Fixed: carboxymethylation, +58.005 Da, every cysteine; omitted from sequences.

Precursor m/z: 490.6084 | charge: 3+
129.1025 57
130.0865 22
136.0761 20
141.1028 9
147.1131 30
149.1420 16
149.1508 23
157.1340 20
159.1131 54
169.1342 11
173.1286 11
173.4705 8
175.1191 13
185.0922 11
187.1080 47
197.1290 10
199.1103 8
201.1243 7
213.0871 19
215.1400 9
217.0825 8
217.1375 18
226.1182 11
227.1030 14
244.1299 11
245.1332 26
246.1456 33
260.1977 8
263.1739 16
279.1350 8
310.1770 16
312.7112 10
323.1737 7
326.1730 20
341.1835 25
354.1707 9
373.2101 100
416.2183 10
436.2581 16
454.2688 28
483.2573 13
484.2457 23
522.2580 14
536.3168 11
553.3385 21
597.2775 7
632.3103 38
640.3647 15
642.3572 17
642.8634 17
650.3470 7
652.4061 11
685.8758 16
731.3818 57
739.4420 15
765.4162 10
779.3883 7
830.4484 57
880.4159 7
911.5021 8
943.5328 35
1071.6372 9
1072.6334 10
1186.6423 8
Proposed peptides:
1. VSPDKLVVMQPEK (prob. 0.99)
Mods: none
Formula: C65H112N16O20S
Calculated mass: 1468.7960 Da
Matched intensity: 66%
Neutral mass: 1468.803 Da
Order not shown by the fragments: M9-Q10, P11-E12
Peak annotations: 129.1025: y1-H2O; 130.0865: y1-NH3; 147.1131: y1; 159.1131: a2; 185.0922: SP internal; 187.1080: b2; 199.1103: PE-CO internal; 213.0871: PD internal; 226.1182: QP internal; 227.1030: PE internal; 244.1299: DK internal; 341.1835: PDK internal; 373.2101: y3; 454.2688: PDKL internal; 483.2573: y4-H2O; 484.2457: y4-NH3; 536.3168: y9 2+; 553.3385: PDKLV internal; 632.3103: y5; 640.3647: b6; 642.3572: y11 2+; 642.8634: y11 2+ isotope; 652.4061: PDKLVV internal; 685.8758: y12 2+; 731.3818: y6; 739.4420: b7; 830.4484: y7; 943.5328: y8; 1071.6372: y9; 1072.6334: y9 isotope; 1186.6423: y10

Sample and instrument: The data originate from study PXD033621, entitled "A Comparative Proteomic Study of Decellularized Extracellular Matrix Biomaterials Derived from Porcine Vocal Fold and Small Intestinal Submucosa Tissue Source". Organism: Sus scrofa. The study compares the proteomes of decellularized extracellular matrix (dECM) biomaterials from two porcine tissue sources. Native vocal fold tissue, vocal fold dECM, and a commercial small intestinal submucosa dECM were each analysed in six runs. Recorded for this sample: material: vocal fold; treatment: decellularized. The proteins had been digested by trypsin. Run on Orbitrap Fusion.